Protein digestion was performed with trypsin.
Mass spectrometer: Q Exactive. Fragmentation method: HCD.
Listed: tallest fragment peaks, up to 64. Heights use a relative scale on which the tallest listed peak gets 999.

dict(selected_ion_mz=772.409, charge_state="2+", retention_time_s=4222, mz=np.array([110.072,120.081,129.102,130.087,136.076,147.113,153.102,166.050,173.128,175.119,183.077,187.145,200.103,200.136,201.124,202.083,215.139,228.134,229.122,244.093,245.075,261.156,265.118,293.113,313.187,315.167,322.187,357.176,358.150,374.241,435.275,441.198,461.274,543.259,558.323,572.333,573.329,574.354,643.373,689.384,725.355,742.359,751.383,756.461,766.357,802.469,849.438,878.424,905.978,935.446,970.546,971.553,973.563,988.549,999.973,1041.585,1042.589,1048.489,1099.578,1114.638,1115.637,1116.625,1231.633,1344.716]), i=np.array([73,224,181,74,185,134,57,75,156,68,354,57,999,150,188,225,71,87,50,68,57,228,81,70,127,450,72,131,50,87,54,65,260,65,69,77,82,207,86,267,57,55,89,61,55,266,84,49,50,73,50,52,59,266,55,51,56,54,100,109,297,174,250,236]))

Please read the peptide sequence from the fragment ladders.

Precursor (2+) at m/z 772.409: neutral mass 1542.803 Da.

y fragments, read from the C-terminus, starting with one water and one proton (19.018):
y1 147.113: +128.095 = K
y2 261.156: +114.043 = N
y3 374.241: +113.085 = L/I
y4 461.274: +87.033 = S
y5 574.354: +113.080 = L/I
y6 689.384: +115.030 = D
y7 802.469: +113.085 = L/I
y8 988.549: +186.080 = W
y10 1231.633: +243.084 = a gap that fits D + Q, or E + N, or G + W (order open)
y11 1344.716: +113.083 = L/I
From the final y ion to the full peptide (MH+): 199.09 = a gap that fits A + Q (order open)

b ladder (N-terminus first), start = proton (1.007):
b2 200.103: +199.096 = a gap that fits A + Q (order open)
b3 313.187: +113.084 = L/I
b? 742.359: +429.172 = a stretch that the mass alone does not identify

So far the sequence reads {199.096}L{243.084}WLDLSLNK, with masses in place of the unread parts. Read L as L or I.

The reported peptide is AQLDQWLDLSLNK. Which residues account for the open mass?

AQ weighs 199.096, for the gap of 199.096.
DQ weighs 243.086, for the gap of 243.084.
Calculated mass 1542.804 Da; observed 1542.803 Da.

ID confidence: 0.99
What each peak is:
* 147.11 = y1
* 261.16 = y2
* 374.24 = y3
* 461.27 = y4
* 574.35 = y5
* 689.38 = y6
* 802.47 = y7
* 988.55 = y8
* 1231.63 = y10
* 1344.72 = y11
* 200.10 = b2
* 313.19 = b3
* 742.36 = b6
* 129.10 = y1-H2O
* 130.09 = y1-NH3
* 970.55 = y8-H2O
* 1099.58 = y9-NH3
* 183.08 = b2-NH3
* 173.13 = int. LS-CO
* 201.12 = int. LS
* 228.13 = int. LN
* 244.09 = int. DQ
* 315.17 = int. SLN
* 357.18 = int. QLD
* 543.26 = int. LDQW
* 971.55 = y8-H2O isotope